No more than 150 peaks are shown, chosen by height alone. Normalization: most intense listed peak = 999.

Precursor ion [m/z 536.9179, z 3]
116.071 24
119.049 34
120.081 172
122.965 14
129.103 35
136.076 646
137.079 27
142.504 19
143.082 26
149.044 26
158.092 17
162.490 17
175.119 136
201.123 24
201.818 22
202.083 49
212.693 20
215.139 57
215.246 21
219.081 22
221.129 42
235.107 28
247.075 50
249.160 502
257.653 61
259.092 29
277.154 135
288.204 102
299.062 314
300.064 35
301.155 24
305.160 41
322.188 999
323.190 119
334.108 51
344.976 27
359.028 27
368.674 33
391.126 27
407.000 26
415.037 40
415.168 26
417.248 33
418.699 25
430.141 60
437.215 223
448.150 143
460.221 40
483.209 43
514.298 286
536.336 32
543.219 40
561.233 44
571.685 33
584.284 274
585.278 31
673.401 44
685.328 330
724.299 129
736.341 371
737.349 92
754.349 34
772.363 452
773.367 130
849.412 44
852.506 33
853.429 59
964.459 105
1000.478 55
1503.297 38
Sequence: YLGGSMDLSTFDFR (confident, 99%)
Mods: none
Formula: C72H105N17O23S
Error: +1.8 ppm
Intensity explained: 64%
Species: Homo sapiens
Measured neutral mass: 1607.732 Da
Assignments: 120.081 (imm(F)); 136.076 (imm(Y)); 137.079 (imm(Y) isotope); 158.092 (y1-NH3); 175.119 (y1); 201.123 (internal LS); 202.083 (internal GGS); 219.081 (internal SM); 247.075 (internal MD); 249.160 (a2); 277.154 (b2); 305.160 (y2-NH3); 322.188 (y2); 323.190 (y2 isotope); 334.108 (internal SMD); 391.126 (internal GSMD); 437.215 (y3); 460.221 (b5-H2O); 584.284 (y4); 685.328 (y5); 724.299 (b7); 754.349 (y6-H2O); 772.363 (y6); 773.367 (y6 isotope); 1000.478 (y8)

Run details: Derived from Homo sapiens. The digestion used trypsin. The experiment used HCD for fragmentation.